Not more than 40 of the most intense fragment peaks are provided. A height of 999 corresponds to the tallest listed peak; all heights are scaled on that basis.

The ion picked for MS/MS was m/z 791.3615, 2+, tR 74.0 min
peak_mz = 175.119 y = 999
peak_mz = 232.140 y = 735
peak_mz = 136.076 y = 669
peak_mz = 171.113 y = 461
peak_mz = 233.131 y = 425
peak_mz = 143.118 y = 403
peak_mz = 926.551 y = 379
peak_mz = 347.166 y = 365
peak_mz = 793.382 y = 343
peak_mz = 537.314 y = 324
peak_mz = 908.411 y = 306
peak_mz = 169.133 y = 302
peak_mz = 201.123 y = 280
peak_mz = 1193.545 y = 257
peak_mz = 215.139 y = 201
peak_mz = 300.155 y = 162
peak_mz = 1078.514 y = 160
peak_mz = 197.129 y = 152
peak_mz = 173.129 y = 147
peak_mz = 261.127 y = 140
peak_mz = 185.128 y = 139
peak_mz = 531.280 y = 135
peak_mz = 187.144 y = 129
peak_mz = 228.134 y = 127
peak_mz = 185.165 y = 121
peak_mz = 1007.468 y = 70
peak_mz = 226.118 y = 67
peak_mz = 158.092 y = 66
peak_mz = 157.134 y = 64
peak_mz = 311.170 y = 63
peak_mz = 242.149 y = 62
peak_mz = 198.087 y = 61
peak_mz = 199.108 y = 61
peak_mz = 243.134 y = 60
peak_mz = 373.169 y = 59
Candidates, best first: {"M(+15.99)LQDAVDALFDN(+0.98)GR": "high"}
Elemental formula: C66H104N18O25S
Calculated mass: 1580.7141 Da
Precursor error: -3.6 ppm
Share of listed intensity explained: 62%
Backbone bonds with an ion: 9 of 13
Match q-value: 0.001
Measured neutral mass: 1580.708 Da
Order taken from the database: M1-L2, A8-D11
Annotation: 143.118 (internal-AV-CO), 157.134 (internal-AL-CO), 158.092 (y1-NH3), 171.113 (internal-AV), 175.119 (y1), 185.128 (internal-AL), 197.129 (b2-CH4SO), 232.140 (y2), 233.131 (a2), 242.149 (internal-LQ), 261.127 (b2), 300.155 (internal-DAL), 347.166 (y3), 793.382 (y7), 908.411 (y8), 1007.468 (y9), 1078.514 (y10), 1193.545 (y11)

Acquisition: Conditions of this sample: organism: Homo sapiens (ancient); material: dental calculus; extract: demineralized, SP3 protein extraction. The proteins underwent trypsin digestion. Instrument | Q Exactive.